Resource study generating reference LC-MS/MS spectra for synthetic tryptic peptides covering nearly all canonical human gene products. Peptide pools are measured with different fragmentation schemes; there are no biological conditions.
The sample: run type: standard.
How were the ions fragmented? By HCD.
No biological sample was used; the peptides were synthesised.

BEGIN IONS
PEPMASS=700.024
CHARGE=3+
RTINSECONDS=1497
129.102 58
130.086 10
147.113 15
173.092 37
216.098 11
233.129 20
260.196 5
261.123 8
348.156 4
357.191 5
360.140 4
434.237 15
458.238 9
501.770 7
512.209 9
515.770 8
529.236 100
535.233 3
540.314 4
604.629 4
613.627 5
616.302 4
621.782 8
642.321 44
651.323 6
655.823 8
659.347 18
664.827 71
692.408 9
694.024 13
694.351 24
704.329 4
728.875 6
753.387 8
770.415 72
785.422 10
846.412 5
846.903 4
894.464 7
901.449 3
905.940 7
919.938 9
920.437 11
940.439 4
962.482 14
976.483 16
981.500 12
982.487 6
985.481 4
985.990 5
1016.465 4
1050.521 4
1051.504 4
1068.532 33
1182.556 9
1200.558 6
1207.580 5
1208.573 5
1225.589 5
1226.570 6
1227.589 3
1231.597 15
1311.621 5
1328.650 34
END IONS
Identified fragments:
147.11 y1 +K
260.20 y2 +L
692.41 y5 +REF
894.46 y7 +SD
981.50 y8 +S
1068.53 y9 +S
1231.60 y10 +Y
616.30 y10^2
1328.65 y11 +P
664.83 y11^2
728.88 y12^2 +K
785.42 y13^2 +I
357.19 b3 +RAE
529.24 b5 +GD
642.32 b6 +I
770.42 b7 +K
434.24 b8^2 +P
515.77 b9^2 +Y
919.94 b16^2
976.48 b17^2 +L
129.10 y1-H2O
130.09 y1-NH3
1050.52 y9-H2O
1051.50 y9-NH3
1311.62 y11-NH3
655.82 y11-H2O^2
962.48 y17-H2O^2
512.21 b5-NH3
753.39 b7-NH3
694.02 p-H2O^3
694.35 p-NH3^3
233.13 internal PY-CO
261.12 internal PY
348.16 internal PYS
920.44 b16^2+i
Interpretation: RAEGDIKPYSSSDREFLK
Confidence: 0.99
Runners-up: none found
Mods: none | Matched intensity: 77% | Bond coverage: 11 of 17 | Observed mass: 2097.050 Da | Order not fixed by the main ion series: R1-E3, G4-D5, S12-D13, R14-F16